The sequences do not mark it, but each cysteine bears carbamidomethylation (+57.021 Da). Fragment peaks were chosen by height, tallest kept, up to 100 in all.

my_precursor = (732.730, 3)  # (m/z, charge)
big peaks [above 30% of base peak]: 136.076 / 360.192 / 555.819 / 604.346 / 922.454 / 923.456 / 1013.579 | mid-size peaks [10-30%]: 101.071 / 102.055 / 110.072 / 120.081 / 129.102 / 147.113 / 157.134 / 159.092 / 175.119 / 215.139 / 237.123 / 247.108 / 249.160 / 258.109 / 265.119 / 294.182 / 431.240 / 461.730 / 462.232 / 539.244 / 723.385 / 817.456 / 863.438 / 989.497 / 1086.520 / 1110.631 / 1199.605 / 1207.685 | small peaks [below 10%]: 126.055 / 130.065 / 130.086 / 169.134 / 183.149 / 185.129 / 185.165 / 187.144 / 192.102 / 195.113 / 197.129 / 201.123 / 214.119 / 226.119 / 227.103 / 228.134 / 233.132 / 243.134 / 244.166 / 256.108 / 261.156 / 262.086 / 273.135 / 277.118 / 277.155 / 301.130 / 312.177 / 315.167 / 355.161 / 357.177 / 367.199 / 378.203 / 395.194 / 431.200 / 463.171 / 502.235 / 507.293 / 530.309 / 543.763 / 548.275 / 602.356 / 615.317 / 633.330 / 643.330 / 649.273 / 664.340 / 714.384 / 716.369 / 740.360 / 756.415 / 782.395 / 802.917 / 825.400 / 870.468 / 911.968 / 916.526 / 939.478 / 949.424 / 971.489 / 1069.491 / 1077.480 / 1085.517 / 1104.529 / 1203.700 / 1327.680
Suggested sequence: ALSM[Oxidation]TLVQEPPPVSTVVHFK (confidence 0.99)
Mods: oxidation on M4; Elemental formula: C100H162N24O29S; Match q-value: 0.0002; Stretches of unproven order: A1-L2, S3-L6, V7-E9, S14-V16
Annotated peaks:
imm(Q) 101.07
imm(E) 102.06
imm(H) 110.07
imm(F) 120.08
y1-H2O 129.10
y1-NH3 130.09
y1 147.11
a2 157.13
b2 185.13
a3 244.17
y2-NH3 277.16
y2 294.18
internal QEP 355.16
internal VQE 357.18
y3 431.24
b5-H2O 502.24
y9^2 507.29
y4 530.31
y10^2 555.82
y11^2 604.35
b6-H2O 615.32
b6 633.33
b7-H2O 714.38
y7 817.46
y8 916.53
b9-H2O 971.49
b9 989.50
y9 1013.58
y10 1110.63
y11 1207.69

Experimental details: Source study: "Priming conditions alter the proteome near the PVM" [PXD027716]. Sample: Mus musculus. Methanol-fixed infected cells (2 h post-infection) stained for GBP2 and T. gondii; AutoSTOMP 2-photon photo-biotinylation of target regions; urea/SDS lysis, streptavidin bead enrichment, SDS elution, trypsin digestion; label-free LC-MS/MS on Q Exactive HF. Recorded for this sample: strain: T. gondii ME49 expressing GFP and luciferase; material: bone marrow-derived dendritic cells; treatment: Toxoplasma gondii infection; time: 2 h post-infection. The proteins underwent trypsin digestion. These are HCD spectra acquired on Q Exactive HF.